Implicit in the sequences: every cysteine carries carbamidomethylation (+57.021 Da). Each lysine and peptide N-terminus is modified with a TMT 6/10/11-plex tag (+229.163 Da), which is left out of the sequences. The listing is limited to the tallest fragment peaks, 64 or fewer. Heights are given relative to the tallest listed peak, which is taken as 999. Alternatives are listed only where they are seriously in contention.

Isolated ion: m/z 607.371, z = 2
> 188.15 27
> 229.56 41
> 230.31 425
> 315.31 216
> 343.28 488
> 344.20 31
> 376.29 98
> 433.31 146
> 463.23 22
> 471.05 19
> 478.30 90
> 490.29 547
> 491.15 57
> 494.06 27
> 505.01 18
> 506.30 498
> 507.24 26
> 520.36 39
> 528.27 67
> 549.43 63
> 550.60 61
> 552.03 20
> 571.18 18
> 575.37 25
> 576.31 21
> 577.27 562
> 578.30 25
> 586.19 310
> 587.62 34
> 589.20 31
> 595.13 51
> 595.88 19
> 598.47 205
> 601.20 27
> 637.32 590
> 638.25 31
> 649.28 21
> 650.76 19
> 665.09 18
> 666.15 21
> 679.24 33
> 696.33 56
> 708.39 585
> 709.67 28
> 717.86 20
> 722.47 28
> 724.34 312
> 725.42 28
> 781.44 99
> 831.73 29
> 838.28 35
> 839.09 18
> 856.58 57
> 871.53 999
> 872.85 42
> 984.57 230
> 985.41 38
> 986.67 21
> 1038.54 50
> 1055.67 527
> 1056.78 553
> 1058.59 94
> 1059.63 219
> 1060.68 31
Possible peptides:
#1 LYAFGGK 0.99
Intensity explained: 62%
Backbone bonds with an ion: 6 of 6
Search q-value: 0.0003
Taxon: Paratrimastix pyriformis
Observed mass: 1212.727 Da
Marked peaks: [(315.31, "a1"), (343.28, "b1"), (376.29, "y1"), (433.31, "y2"), (478.30, "a2"), (490.29, "y3"), (491.15, "y3 iso1"), (506.30, "b2"), (507.24, "b2 iso1"), (549.43, "a3"), (577.27, "b3"), (578.30, "b3 iso1"), (598.47, "parent-H2O 2+"), (637.32, "y4"), (638.25, "y4 iso1"), (708.39, "y5"), (724.34, "b4"), (725.42, "b4 iso1"), (781.44, "b5"), (871.53, "y6")]

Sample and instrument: Taxonomy: Paratrimastix pyriformis. Sample conditions: material: cells; tmt channels: differential centrifugation subcellular fractions (LOPIT). enzyme=trypsin. Note that the data were acquired on Orbitrap Fusion with CID fragmentation. Fragments were measured at unit resolution, so match them within 0.5 m/z.